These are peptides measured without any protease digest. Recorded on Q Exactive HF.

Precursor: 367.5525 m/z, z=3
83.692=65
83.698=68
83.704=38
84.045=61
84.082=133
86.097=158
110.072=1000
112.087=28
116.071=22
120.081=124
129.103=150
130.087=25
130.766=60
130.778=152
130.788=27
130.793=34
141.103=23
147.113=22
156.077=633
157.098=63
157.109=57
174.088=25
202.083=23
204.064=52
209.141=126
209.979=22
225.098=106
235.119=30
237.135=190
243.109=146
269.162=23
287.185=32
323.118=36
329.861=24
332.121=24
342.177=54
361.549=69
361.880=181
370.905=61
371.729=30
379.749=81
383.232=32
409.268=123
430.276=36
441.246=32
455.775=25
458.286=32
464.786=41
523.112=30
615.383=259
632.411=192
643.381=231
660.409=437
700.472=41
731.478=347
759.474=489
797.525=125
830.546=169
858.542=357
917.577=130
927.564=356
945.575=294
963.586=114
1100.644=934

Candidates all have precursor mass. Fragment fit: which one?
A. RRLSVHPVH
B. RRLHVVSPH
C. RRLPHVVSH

Best fit: C
A count of matched b and y ions gives 3 for A, 3 for B and 9 for C.

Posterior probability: 99%
Annotation:
imm L/I	86.10
imm H	110.07
imm R-NH3	112.09
y1	156.08
b2^2+	157.11
HV-CO internal	209.14
y2-H2O	225.10
PH internal	235.12
HV internal	237.14
y2	243.11
y3	342.18
precursor-H2O^3+	361.55
precursor-NH3^3+	361.88
b6-NH3^2+	371.73
b3-NH3	409.27
y4	441.25
a5	632.41
b5-NH3	643.38
b5	660.41
a6	731.48
b6	759.47
a7	830.55
b7	858.54
a8	917.58
b8-H2O	927.56
b8	945.58
precursor	1100.64